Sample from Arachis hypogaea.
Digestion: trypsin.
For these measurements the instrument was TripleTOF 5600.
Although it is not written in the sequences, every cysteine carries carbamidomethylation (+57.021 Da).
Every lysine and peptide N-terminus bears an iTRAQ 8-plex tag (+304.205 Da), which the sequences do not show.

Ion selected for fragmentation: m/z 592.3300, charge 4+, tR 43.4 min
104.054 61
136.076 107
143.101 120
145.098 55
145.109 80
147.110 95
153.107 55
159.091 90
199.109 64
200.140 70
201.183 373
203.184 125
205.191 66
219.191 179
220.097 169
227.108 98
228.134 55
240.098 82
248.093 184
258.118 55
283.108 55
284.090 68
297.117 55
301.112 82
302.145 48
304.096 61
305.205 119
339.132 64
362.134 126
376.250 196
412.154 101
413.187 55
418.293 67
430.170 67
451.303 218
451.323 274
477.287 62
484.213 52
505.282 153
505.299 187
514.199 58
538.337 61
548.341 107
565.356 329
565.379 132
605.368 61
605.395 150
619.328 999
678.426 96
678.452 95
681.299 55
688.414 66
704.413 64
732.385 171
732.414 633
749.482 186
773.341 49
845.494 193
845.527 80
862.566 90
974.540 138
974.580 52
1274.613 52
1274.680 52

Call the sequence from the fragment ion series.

Neutral mass 2365.291 Da (precursor m/z 592.3300, 4+).

For the y series, read from the C-terminus and start from water plus a proton (19.018):
y1 451.323: +432.305 = K(+304.21)
y2 565.356: +114.033 = N
y3 678.452: +113.096 = L/I
y4 749.482: +71.030 = A
y5 862.566: +113.084 = L/I
From the last y ion up to MH+: 1503.73 = a gap, left open

Start at 1.007 (a proton) and follow the b series from the N-terminus:
b1 376.250: +375.243 = A with the terminal +304.21
b2 505.299: +129.049 = E
b3 619.328: +114.029 = N
b4 732.414: +113.086 = L/I
b5 845.494: +113.080 = L/I
b6 974.540: +129.046 = E

From b 974.540, y 862.566 and the neutral mass: 530.20 = a gap, left open

Together the steps give AENLLE<530.20>LALNK, with each open stretch written as its mass. L = Leu or Ile.

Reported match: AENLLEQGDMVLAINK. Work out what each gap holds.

Gap 530.20 -> QGDMV (530.216)
Calculated mass 2365.314 Da; observed 2365.291 Da.

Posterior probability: 99%
Fragment ions: 619.328 (b3), 732.414 (b4), 565.356 (y2), 451.323 (y1), 376.250 (b1), 845.494 (b5), 505.299 (b2), 749.482 (y4), 974.540 (b6), 548.341 (y2-NH3), 678.452 (y3), 862.566 (y5), 301.112 (internal QGD), 845.527 (y5-NH3), 200.140 (internal NL-CO), 304.096 (internal GDM), 104.054 (imm. M), 538.337 (y7-NH3(2+)), 228.134 (internal NL)